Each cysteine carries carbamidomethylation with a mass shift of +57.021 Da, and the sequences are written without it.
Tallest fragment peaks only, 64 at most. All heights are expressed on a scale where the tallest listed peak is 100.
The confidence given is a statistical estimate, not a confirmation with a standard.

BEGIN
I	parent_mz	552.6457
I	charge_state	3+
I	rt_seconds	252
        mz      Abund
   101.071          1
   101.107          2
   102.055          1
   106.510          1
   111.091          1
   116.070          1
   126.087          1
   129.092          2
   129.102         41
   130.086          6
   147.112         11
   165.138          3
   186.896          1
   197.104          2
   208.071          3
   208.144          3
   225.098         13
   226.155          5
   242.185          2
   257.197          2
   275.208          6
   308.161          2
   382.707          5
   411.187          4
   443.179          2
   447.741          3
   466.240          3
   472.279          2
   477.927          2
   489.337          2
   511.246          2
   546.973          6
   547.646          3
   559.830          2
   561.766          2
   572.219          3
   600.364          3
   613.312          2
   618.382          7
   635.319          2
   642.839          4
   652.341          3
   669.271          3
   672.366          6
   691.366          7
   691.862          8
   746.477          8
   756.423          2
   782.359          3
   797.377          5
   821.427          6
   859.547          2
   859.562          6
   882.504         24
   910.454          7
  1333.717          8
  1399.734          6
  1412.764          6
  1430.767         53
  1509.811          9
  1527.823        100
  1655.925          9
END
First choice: KPPTDEELKETIKK [99%]
Theoretical neutral mass: 1654.9142 Da | Matched intensity: 74% | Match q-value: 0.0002 | Measured neutral mass: 1654.915 Da | Stretches of unproven order: T4-E7, T11-I12
Matched peaks:
147.11 y(1)
275.21 y(2)
489.34 y(4)
618.38 y(5)
746.48 y(6)
859.56 y(7)
1333.72 y(11)
1430.77 y(12)
1527.82 y(13)
226.16 b(2)
797.38 b(7)
910.45 b(8)
691.37 b(12)++
1509.81 b(13)
129.10 y(1)-H2O
130.09 y(1)-NH3
257.20 y(2)-H2O
600.36 y(5)-H2O
1412.76 y(12)-H2O
208.14 b(2)-H2O
101.11 a(1)
546.97 precursor-NH3+++
1655.93 precursor
242.19 LK internal
411.19 PPTD internal
443.18 PTDE internal
472.28 LKET internal
572.22 PTDEE internal
669.27 PPTDEE internal
102.06 E immonium
691.86 b(12)++ iso1

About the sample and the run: Proteins were digested with trypsin. The measurements were made on Orbitrap Fusion Lumos.